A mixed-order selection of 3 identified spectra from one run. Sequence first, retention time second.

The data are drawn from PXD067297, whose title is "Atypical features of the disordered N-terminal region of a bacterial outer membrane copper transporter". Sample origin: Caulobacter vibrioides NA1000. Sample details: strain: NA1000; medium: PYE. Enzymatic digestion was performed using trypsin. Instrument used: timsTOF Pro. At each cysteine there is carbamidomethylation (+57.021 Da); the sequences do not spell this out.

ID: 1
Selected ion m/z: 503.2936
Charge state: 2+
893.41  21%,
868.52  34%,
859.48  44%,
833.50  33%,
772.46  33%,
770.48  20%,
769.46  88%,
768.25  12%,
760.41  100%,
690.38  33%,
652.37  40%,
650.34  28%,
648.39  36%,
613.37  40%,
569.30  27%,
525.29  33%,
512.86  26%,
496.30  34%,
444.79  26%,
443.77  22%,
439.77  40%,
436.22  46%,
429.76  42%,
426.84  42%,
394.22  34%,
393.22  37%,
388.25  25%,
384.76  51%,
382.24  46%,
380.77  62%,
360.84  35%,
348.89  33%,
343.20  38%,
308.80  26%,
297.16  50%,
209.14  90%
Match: HVVGPQAAVK, confident, 99%
Peaks accounted for:
m/z 209.14: a2
m/z 297.16: int. PQA
m/z 388.25: y4
m/z 393.22: b4
m/z 613.37: y6
m/z 760.41: b8
m/z 769.46: y8
m/z 859.48: b9
m/z 868.52: y9
Eluted at 16.5 min

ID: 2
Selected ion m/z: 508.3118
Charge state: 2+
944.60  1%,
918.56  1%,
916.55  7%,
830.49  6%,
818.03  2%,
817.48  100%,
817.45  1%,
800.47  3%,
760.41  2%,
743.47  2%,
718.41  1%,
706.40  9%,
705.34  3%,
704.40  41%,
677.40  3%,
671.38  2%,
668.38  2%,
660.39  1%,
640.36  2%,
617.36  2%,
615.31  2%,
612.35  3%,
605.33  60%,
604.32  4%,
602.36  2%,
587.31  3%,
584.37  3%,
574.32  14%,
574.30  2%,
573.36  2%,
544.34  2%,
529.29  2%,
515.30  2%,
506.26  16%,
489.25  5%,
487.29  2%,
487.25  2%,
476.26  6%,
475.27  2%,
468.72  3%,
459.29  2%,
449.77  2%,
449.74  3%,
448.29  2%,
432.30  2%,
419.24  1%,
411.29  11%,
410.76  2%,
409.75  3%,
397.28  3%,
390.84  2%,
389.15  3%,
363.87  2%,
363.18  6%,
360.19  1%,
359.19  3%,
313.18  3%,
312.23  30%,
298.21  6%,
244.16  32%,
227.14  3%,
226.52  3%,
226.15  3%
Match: VVLVVFDPK, confident, 99%
Peaks accounted for:
m/z 227.14: y2-NH3
m/z 244.16: y2
m/z 312.23: b3
m/z 359.19: y3
m/z 411.29: b4
m/z 449.77: y8-H2O++
m/z 459.29: int. LVVF
m/z 506.26: y4
m/z 587.31: y5-H2O
m/z 605.33: y5
m/z 704.40: y6
m/z 817.48: y7
m/z 916.55: y8
Eluted at 43.2 min

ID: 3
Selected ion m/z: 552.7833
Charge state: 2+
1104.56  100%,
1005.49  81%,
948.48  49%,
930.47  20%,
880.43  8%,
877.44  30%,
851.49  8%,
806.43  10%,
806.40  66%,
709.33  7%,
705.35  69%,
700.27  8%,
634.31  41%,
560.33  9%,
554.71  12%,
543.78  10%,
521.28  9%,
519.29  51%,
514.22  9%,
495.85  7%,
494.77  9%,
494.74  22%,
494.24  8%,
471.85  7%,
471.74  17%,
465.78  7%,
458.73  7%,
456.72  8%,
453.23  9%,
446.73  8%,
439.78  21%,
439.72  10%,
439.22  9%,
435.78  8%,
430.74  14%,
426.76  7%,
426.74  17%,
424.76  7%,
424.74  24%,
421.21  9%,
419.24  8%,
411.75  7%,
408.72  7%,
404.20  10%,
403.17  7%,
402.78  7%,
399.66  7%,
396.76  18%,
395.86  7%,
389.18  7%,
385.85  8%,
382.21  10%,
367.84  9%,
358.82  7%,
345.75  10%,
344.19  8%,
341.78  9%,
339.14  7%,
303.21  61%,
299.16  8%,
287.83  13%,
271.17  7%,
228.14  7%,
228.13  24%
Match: VGAATADTDKR, confident, 99%
Peaks accounted for:
m/z 228.14: b3
m/z 303.21: y2
m/z 382.21: b5-H2O
m/z 439.22: y8++
m/z 456.72: b10-H2O++
m/z 494.24: y10-H2O++
m/z 494.74: y10-NH3++
m/z 519.29: y4
m/z 543.78: prec-H2O++
m/z 634.31: y5
m/z 705.35: y6
m/z 806.40: y7
m/z 877.44: y8
m/z 930.47: y9-H2O
m/z 948.48: y9
m/z 1005.49: y10
m/z 1104.56: prec
Eluted at 11.9 min